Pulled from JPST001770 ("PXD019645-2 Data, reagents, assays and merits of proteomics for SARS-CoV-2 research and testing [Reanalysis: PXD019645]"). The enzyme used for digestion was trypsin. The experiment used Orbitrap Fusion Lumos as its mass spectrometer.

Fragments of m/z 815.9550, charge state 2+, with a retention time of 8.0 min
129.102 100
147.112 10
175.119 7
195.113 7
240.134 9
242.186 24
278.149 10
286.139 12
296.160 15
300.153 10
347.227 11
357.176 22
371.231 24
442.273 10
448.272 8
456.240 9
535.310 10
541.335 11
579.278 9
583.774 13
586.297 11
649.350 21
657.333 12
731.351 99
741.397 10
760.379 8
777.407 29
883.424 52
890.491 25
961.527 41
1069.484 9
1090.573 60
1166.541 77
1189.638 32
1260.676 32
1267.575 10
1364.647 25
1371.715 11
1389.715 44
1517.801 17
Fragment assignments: 147.112 y1 | 347.227 y3 | 448.272 y4 | 535.310 y5 | 649.350 y6 | 777.407 y7 | 890.491 y8 | 961.527 y9 | 1090.573 y10 | 1189.638 y11 | 1260.676 y12 | 1389.715 y13 | 1517.801 y14 | 242.186 b2 | 371.231 b3 | 541.335 b5 | 1371.715 b13 | 129.102 y1-H2O | 760.379 y7-NH3 | 300.153 EAV internal
Proposed peptides:
1. LKEAVEAIQNSTSIK: 99%
PTMs: none | Molecular formula: C70H123N19O25 | Precursor error: +1.0 ppm | Share of listed intensity explained: 55% | Cleavages seen: 14 of 14 | Observed mass: 1629.895 Da | Residues whose order the peaks leave open: none
Another precursor seems to contribute: LGPPTPGEPEAPAQDR (2+, m/z 816.41): 175.119 y1 | 586.297 y5 | 657.333 y6 | 883.424 y8 | 1069.484 y10 | 1166.541 y11 | 1364.647 y13